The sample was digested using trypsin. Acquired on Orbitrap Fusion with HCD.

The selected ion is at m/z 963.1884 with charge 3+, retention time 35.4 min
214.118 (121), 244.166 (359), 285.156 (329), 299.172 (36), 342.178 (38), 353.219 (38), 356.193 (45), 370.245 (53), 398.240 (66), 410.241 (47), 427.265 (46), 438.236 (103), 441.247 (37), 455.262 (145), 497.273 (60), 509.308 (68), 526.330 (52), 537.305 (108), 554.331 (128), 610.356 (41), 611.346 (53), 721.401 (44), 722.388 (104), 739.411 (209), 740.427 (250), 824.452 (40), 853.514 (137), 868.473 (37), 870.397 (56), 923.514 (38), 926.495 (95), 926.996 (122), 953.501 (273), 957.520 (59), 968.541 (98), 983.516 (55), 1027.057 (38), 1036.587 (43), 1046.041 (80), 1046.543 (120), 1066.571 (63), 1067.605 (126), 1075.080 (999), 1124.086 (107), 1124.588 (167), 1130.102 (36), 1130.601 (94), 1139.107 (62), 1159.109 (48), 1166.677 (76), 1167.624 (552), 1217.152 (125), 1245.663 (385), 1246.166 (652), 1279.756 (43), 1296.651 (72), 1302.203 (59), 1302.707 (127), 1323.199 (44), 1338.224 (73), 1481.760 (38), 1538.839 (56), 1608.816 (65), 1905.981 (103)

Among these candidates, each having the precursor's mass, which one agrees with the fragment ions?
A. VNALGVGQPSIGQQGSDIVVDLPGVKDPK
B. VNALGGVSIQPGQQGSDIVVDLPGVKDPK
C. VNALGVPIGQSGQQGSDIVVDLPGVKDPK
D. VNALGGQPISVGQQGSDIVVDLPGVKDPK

Choice A (VNALGVGQPSIGQQGSDIVVDLPGVKDPK). The counts of b and y ions that match are 24 for A, 21 for B, 21 for C and 19 for D.

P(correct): 99%
Fragment annotation:
244.166 → y2
740.427 → y7
853.514 → y8
427.265 → y8++
968.541 → y9
1067.605 → y10
1166.677 → y11
1279.756 → y12
1538.839 → y15
926.495 → y18++
1075.080 → y21++
1139.107 → y22++
1167.624 → y23++
1217.152 → y24++
1245.663 → y25++
1302.203 → y26++
868.473 → y26+++
214.118 → b2
285.156 → b3
398.240 → b4
455.262 → b5
554.331 → b6
611.346 → b7
739.411 → b8
1036.587 → b11
1066.571 → y21-NH3++
1130.102 → y22-H2O++
1130.601 → y22-NH3++
1159.109 → y23-NH3++
438.236 → b5-NH3
537.305 → b6-NH3
721.401 → b8-H2O
722.388 → b8-NH3
370.245 → a4
957.520 → p-NH3+++
299.172 → internal NAL
342.178 → internal GVGQ
356.193 → internal NALG
497.273 → internal PGVKD
926.996 → y18++ isotope
1246.166 → y25++ isotope
1302.707 → y26++ isotope